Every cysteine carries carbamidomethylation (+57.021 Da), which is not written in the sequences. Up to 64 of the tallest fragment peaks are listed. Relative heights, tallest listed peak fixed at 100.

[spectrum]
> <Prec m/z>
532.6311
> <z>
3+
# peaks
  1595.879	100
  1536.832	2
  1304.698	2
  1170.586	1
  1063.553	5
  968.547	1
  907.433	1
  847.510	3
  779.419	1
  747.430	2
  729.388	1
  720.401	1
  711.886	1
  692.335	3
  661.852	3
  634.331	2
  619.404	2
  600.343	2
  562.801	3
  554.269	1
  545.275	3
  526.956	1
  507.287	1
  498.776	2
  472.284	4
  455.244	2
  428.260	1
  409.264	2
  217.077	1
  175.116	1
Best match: RLRPLCAEQPTVR
P(correct): 0.99
Modifications: only the fixed ones
Elemental formula: C67H118N24O19S
Calculated mass: 1594.8726 Da
Precursor mass error: -0.7 ppm
Cleavages seen: 7 of 12
Protein's organism: Sus scrofa
Precursor neutral mass: 1594.871 Da
Stretches of unproven order: L2-R3, P4-A7, P10-T11
Peaks accounted for: 175.116 y1; 409.264 b3-NH3; 472.284 y4; 498.776 b8^2+; 526.956 parent-NH3^3+; 562.801 b9^2+; 600.343 y5; 619.404 b5-NH3; 661.852 b11^2+; 711.886 y12-NH3^2+; 720.401 y12^2+; 729.388 y6; 779.419 b6-NH3; 1170.586 y10; 1304.698 b11-H2O; 1595.879 parent

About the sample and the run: Organism: Sus scrofa domesticus. The sample: material: spermatozoa. The enzyme used for digestion was trypsin. Source instrument: TripleTOF 5600.